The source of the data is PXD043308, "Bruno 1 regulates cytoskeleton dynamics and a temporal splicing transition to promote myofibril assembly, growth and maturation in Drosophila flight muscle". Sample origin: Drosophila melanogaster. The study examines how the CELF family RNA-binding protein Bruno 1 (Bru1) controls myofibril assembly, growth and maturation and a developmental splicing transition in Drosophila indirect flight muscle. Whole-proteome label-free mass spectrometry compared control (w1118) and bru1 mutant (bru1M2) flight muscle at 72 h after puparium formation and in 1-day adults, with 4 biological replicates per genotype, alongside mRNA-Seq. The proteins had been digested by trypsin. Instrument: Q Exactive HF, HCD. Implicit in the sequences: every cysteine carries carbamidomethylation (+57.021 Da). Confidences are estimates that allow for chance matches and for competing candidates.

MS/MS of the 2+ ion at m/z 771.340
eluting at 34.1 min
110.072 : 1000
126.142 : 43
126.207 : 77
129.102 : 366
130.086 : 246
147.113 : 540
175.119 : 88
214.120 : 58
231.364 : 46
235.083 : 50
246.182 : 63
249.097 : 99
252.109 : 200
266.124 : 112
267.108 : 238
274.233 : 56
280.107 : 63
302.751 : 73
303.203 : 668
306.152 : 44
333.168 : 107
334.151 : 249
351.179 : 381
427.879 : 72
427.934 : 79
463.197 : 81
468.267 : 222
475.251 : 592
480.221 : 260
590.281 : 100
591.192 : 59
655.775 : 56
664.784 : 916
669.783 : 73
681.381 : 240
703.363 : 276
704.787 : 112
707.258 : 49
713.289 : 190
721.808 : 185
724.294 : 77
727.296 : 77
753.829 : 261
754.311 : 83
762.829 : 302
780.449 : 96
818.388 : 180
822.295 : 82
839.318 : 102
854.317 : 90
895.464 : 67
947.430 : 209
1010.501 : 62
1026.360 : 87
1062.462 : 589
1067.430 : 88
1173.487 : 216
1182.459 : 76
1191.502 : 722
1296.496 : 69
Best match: VNHEDEDLDGDGVK (0.99)
Chemical formula: C62H96N18O28 | Matched intensity: 80% | Observed mass: 1540.665 Da
Assigned peaks:
| m/z | ion |
|---|---|
| 110.072 | immonium H |
| 129.102 | y1-18 |
| 130.086 | y1-17 |
| 147.113 | y1 |
| 214.120 | b2 |
| 246.182 | y2 |
| 249.097 | internal HE-18 |
| 252.109 | internal NH |
| 267.108 | internal HE |
| 303.203 | y3 |
| 333.168 | b3-18 |
| 334.151 | b3-17 |
| 351.179 | b3 |
| 463.197 | b4-17 |
| 475.251 | y5 |
| 480.221 | b4 |
| 590.281 | y6 |
| 655.775 | y12-18^2 |
| 664.784 | y12^2 |
| 703.363 | y7 |
| 707.258 | b6-17 |
| 713.289 | y13-17^2 |
| 721.808 | y13^2 |
| 724.294 | b6 |
| 762.829 | parent-17^2 |
| 818.388 | y8 |
| 822.295 | b7-17 |
| 839.318 | b7 |
| 947.430 | y9 |
| 1062.462 | y10 |
| 1067.430 | b9 |
| 1173.487 | y11-18 |
| 1191.502 | y11 |
| 1296.496 | b12 |